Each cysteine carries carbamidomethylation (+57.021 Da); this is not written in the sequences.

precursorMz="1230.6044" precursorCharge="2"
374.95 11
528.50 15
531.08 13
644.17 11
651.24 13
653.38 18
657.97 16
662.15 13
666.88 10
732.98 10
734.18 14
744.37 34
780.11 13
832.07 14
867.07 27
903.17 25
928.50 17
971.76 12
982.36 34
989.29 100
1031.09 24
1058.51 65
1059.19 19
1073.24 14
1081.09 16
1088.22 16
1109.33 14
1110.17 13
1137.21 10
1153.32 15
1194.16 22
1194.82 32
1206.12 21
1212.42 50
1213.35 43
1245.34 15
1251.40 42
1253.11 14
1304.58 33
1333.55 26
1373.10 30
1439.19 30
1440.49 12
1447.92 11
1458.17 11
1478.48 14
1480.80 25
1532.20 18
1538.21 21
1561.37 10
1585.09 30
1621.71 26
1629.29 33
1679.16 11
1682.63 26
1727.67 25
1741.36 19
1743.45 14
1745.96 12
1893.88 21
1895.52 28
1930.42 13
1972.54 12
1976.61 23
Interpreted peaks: 531.08 y5 | 662.15 y6 +M | 1109.33 y10 | 1251.40 y12 +AA | 1478.48 y14 +QV | 1682.63 y16 +GF | 982.36 b11 | 1727.67 b18 | 644.17 y6-H2O | 666.88 y13-H2O(2+) | 1333.55 b15-H2O | 651.24 a8
First choice: VGSGPSPPVGFQVAANYVAMDPSGR
Assignment confidence: 90%
Competing matches: none
Modified residues: none | Theoretical neutral mass: 2459.1903 Da | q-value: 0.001 | From protein: peptidylprolyl isomerase (KP509_01G075800, A0A8T2VMJ8) | Residues whose order the peaks leave open: V1-V9, G10-F11, Q12-V13, N16-V18, D21-R25

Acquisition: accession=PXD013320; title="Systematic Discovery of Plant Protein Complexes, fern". Taxon: Ceratopteris richardii. Conditions of this sample: run type: fraction series; material: frond extract; extract: native extract, size exclusion chromatography. Digestion was done with trypsin. Acquisition instrument: Orbitrap Fusion. The fragment scans are low resolution (about ±0.5 m/z).